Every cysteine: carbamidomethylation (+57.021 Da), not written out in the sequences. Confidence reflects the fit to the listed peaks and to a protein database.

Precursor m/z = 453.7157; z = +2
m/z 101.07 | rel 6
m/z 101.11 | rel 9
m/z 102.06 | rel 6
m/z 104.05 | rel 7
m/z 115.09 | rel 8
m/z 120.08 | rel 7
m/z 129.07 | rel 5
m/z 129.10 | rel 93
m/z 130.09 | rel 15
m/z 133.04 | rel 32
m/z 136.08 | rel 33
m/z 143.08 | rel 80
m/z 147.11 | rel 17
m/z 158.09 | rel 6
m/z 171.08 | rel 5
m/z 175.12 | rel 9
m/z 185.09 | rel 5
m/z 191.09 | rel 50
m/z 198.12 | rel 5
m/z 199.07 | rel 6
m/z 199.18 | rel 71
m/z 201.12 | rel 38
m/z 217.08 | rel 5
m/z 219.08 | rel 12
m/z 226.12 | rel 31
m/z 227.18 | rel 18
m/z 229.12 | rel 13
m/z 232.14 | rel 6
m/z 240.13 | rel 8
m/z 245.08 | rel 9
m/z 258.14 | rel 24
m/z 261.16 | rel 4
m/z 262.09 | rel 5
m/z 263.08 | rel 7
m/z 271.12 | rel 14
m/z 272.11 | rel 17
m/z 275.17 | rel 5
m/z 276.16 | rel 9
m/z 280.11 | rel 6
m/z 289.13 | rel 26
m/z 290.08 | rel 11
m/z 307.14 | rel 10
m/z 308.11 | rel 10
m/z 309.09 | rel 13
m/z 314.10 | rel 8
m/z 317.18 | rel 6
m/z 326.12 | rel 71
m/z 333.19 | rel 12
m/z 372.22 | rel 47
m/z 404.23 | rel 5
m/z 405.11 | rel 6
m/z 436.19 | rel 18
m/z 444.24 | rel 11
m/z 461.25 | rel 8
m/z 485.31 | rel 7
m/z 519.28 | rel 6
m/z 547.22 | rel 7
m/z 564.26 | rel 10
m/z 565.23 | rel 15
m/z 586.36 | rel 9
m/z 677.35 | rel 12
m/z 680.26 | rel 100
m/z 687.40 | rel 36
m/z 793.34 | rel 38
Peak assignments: 101.11 K immonium; 102.06 E immonium; 129.10 y_1-18; 130.09 y_1-17; 133.04 C(cam) immonium; 147.11 y_1; 199.18 a_2; 227.18 b_2; 258.14 y_2-18; 276.16 y_2; 405.11 int. DEC; 436.19 y_3; 547.22 y_4-18; 565.23 y_4; 680.26 y_5; 793.34 y_6
Top candidate: LLDECEK
Estimated confidence: confident
Modifications: only the fixed ones; Error: +0.5 ppm; Explained intensity: 40%; Bonds covered: 6 of 6; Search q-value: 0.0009; From protein: BMA-HSP-110 (bma-hsp-110, A0A0K0IYH1); Species: Brugia malayi

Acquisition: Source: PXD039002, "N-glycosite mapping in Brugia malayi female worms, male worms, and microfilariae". The sample was sourced from Brugia malayi. For digestion, trypsin was used. Instrument of acquisition: Q Exactive.